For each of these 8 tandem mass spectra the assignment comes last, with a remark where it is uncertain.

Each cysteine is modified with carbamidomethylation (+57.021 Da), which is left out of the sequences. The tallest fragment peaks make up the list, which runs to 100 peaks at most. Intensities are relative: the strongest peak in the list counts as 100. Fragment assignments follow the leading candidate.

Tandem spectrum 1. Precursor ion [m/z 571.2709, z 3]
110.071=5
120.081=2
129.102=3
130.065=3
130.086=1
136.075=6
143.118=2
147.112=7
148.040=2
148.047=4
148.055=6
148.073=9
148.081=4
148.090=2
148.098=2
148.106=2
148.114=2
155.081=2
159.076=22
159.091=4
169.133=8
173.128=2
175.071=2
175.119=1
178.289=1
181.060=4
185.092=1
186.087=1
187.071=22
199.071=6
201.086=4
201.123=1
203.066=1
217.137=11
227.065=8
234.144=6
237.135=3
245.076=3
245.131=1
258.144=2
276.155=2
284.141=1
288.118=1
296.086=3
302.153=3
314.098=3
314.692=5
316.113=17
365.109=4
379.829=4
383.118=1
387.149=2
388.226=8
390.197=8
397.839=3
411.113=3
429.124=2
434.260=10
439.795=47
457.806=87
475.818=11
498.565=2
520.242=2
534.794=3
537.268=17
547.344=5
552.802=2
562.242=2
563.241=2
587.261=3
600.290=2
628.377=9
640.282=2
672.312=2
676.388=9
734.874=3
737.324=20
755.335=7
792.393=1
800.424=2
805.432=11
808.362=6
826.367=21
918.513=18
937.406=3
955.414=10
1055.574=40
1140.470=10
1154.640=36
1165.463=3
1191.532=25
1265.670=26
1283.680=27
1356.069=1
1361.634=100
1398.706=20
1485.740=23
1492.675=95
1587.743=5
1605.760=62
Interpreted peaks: 147.112 y1 | 234.144 y2 | 434.260 y4 | 547.344 y5 | 676.388 y6 | 805.432 y7 | 918.513 y8 | 1055.574 y9 | 1154.640 y10 | 1283.680 y11 | 1398.706 y12 | 245.076 b2 | 314.098 b3 | 429.124 b4 | 1165.463 b10 | 129.102 y1-H2O | 130.086 y1-NH3 | 1265.670 y11-H2O | 227.065 b2-H2O | 296.086 b3-H2O | 411.113 b4-H2O | 110.071 Imm-H
Best candidate: EDS(-h2o)DEVHLEELSLSK [60%]; else ED(-h2o)SDEVHLEELSLSK [15%]; else E(-h2o)DSDEVHLEELSLSK [5%]

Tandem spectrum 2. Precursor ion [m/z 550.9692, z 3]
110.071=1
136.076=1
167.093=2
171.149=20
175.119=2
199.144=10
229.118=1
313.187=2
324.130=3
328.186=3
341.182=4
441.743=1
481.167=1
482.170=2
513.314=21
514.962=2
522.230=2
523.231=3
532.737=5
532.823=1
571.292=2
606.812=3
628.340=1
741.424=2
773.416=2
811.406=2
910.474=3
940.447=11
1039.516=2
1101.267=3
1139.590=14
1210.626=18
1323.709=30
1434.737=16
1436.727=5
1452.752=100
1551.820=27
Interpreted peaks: no ion series assigned
Best candidate: no peptide assigned

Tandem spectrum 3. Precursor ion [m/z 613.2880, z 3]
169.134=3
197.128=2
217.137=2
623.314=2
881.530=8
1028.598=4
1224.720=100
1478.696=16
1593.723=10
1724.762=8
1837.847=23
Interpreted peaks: 623.314 y5 | 1478.696 y13 | 1593.723 y14 | 1724.762 y15 | 217.137 a2 | 1837.847 prec
Best candidate: IMDPNIVGSEHYDVAR plus a sodium ion in place of a proton (+21.982 Da), site not determined [40%]

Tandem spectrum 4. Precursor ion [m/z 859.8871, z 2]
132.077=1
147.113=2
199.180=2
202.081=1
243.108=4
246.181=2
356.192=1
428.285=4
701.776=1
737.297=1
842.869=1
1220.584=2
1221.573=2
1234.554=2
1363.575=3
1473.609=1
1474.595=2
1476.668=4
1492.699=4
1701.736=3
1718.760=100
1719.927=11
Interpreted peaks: 147.113 y1 | 246.181 y2 | 1234.554 y11 | 1363.575 y12 | 1476.668 y13 | 243.108 b2 | 356.192 b3 | 1473.609 b13 | 1718.760 prec
Best candidate: NQLEESEFTCAAAVK and a sodium ion in place of a proton (+21.982 Da), position not fixed by the fragments [40%]

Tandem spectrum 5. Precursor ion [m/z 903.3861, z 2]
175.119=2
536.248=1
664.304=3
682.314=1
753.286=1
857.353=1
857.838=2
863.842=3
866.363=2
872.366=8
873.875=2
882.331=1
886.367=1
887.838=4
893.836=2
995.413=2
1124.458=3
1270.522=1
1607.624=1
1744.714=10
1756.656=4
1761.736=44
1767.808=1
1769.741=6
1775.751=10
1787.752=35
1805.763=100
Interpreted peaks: 175.119 y1 | 682.314 y5 | 1607.624 y12 | 753.286 b6 | 882.331 b7 | 995.413 b8 | 1124.458 b9 | 536.248 y4-NH3 | 664.304 y5-H2O | 1805.763 prec
Best candidate: VVHSYEELEENYTR + a calcium ion in place of two protons (+37.947 Da) (site open) [40%]

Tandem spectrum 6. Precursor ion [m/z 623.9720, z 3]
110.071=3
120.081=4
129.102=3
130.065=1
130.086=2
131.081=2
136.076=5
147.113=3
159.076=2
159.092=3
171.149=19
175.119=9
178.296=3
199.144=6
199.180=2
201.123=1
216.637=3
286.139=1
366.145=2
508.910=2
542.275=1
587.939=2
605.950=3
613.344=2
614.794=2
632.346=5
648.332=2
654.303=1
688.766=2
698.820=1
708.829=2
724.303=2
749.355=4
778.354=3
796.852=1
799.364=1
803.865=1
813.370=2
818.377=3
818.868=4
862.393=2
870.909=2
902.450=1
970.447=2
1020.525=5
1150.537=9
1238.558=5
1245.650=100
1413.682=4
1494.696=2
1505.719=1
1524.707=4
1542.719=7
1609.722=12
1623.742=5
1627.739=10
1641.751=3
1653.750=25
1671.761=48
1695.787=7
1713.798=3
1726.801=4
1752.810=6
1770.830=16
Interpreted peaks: 175.119 y1 | 216.637 y3++ | 632.346 y5 | 1413.682 y12 | 1542.719 y13 | 1671.761 y14 | 1770.830 y15 | 199.144 b2 | 1238.558 b11 | 1695.787 b15 | 1524.707 y13-H2O | 1653.750 y14-H2O | 1752.810 y15-H2O | 171.149 a2 | 201.123 int(SI) | 120.081 Imm-F
Best candidate: VVEEAPSIFLDAETRR with a calcium ion in place of two protons (+37.947 Da); the site is not settled [40%]

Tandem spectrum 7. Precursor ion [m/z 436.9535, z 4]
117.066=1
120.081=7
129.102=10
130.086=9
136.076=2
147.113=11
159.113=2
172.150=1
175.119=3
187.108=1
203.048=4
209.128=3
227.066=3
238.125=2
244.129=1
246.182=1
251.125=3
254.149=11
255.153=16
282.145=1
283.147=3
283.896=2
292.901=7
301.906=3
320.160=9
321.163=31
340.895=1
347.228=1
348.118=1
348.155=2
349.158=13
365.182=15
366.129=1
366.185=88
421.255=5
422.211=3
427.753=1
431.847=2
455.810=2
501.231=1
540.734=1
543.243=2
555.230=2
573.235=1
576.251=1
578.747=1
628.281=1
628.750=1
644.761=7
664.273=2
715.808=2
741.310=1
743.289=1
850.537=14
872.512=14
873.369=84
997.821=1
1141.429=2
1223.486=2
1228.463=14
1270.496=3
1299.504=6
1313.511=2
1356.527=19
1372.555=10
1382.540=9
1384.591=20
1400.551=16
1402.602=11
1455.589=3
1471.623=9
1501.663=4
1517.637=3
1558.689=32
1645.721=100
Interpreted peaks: 147.113 y1 | 246.182 y2 | 347.228 y3 | 1402.602 y12 | 1501.663 y13 | 1558.689 y14 | 1645.721 y15 | 187.108 b2 | 244.129 b3 | 129.102 y1-H2O | 130.086 y1-NH3 | 1384.591 y12-H2O | 159.113 a2
Best candidate: VSGVECMIIANDATVK with a calcium ion in place of two protons (+37.947 Da) (unlocalised) [40%]

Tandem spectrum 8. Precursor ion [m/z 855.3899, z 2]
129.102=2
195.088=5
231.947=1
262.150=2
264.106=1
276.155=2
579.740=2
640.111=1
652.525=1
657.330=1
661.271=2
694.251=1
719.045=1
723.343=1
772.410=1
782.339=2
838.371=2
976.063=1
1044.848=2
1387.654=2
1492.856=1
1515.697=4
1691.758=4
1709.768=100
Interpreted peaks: 276.155 y2 | 1515.697 y13 | 195.088 b2 | 579.740 b11++ | 661.271 b12++ | 782.339 b14++ | 129.102 y1-H2O | 1709.768 prec
Best candidate: GHENVEAAQAEYIEK with a sodium ion in place of a proton (+21.982 Da); the site is not settled [40%]

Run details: Sample from Homo sapiens. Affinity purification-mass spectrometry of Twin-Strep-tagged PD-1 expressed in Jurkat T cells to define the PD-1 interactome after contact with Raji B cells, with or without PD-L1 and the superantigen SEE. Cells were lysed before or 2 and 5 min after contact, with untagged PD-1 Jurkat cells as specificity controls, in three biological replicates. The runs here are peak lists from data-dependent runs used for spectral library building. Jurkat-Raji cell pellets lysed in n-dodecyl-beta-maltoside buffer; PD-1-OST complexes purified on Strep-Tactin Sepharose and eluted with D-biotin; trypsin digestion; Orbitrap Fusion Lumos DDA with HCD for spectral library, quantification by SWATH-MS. Cleavage enzyme: trypsin. MS used: Orbitrap Fusion Lumos. Fragments with a clear isotope pattern were recalculated as singly charged ions.